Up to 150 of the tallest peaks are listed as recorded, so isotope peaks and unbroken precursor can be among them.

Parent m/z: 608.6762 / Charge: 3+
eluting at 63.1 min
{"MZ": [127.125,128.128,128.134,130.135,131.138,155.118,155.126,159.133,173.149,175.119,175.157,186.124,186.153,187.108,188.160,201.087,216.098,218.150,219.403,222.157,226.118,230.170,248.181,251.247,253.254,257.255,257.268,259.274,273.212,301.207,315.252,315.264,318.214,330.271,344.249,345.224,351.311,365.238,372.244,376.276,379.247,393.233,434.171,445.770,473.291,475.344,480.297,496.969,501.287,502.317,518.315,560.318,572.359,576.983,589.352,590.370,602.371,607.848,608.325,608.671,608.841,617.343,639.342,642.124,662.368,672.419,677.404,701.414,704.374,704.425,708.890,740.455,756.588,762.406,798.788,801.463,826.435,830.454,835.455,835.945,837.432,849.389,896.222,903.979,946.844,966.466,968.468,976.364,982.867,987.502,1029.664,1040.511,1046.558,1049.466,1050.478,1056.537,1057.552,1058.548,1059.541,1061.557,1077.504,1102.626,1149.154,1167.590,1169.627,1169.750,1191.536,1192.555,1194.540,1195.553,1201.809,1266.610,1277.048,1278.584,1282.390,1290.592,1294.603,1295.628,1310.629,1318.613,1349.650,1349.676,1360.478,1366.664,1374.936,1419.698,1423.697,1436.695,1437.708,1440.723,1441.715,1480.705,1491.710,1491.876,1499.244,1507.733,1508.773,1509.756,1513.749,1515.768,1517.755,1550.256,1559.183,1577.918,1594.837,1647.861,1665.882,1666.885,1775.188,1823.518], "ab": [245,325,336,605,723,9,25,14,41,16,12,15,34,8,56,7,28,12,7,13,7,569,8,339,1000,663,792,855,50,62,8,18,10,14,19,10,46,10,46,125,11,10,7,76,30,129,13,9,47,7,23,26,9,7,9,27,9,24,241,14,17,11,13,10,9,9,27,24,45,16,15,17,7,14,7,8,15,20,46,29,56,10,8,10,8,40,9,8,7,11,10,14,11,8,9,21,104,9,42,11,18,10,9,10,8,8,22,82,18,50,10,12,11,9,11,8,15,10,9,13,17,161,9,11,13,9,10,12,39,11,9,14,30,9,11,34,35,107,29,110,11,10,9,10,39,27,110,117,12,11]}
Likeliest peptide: [TMT6plex]-AAEK[TMT6plex]EC[Carbamidomethyl]SDVK[TMT6plex] [0.90]
Calculated mass: 1823.0067 Da
Matched intensity: 36%
Taxon: Mytilus galloprovincialis
Neutral mass: 1823.007 Da
Residues the ladder does not order: K4-E5
Assignments: 131.138: tag reporter | 130.135: tag reporter | 230.170: tag ion | 128.134: tag reporter | 128.128: tag reporter | 127.125: tag reporter | 1349.676: b8 | 475.344: y2 | 376.276: y1 | 301.207: b1 | 837.432: y5 | 273.212: a1 | 501.287: b3 | 372.244: b2 | 473.291: a3 | 590.370: y3 | 677.404: y4 | 344.249: a2 | 608.671: p(3+) | 762.406: y9(2+) | 572.359: y3-18 | 662.368: y7(2+)

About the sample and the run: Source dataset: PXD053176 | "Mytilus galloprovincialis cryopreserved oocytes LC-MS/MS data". Organism(s): Mytilus galloprovincialis. The sample: material: oocytes; multiplexed conditions: seawater control, DMSO 1.5 M, ethylene glycol 1.5 M, each cryoprotectant with flash freezing or monitored slow freezing; fraction: 3. Protease: trypsin. The instrument was LTQ Orbitrap Elite.